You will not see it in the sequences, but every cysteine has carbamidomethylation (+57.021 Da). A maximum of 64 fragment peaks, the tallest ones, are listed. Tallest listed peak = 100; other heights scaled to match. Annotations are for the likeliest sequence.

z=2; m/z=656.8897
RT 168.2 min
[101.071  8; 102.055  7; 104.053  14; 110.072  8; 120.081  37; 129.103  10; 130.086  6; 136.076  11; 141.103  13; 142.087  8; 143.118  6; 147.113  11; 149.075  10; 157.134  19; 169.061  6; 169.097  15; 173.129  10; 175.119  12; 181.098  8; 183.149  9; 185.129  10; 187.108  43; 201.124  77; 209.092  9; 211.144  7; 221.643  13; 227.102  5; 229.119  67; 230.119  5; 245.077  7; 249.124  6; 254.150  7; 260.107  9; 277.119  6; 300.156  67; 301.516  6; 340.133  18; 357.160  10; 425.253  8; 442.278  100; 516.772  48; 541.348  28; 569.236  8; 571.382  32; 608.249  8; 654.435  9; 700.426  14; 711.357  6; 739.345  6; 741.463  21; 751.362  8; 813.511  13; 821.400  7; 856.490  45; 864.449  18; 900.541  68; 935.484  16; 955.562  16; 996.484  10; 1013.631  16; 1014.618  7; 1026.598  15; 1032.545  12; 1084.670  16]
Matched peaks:
- immonium E, 102.055
- y1-H2O+, 129.103
- y1-NH3+, 130.086
- y1+, 147.113
- a2+, 201.124
- b2+, 229.119
- b3+, 300.156
- y5+, 571.382
- y6+, 700.426
- y7+, 813.511
- y8+, 900.541
- y9+, 1013.631
- y10+, 1084.670
Assignment: DIAISIEPLTIK 0.99
Monoisotopic mass: 1311.7650 Da
Precursor mass error: -0.1 ppm
Bond coverage: 7 of 11
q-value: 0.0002
Organism: Gallus gallus
Neutral mass: 1311.765 Da
Order not fixed by the main ion series: D1-I2, P8-I11

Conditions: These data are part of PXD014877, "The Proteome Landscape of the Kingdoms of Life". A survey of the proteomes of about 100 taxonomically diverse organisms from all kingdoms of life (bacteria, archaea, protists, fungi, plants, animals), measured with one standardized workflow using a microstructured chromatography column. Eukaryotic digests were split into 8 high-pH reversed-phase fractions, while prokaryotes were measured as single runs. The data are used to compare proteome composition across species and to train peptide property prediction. Conditions of this sample: organism: Gallus gallus; fraction: high-pH fraction 7. Digestion of the proteins employed trypsin. Mass spectrometer: Q Exactive. Fragmentation method: HCD.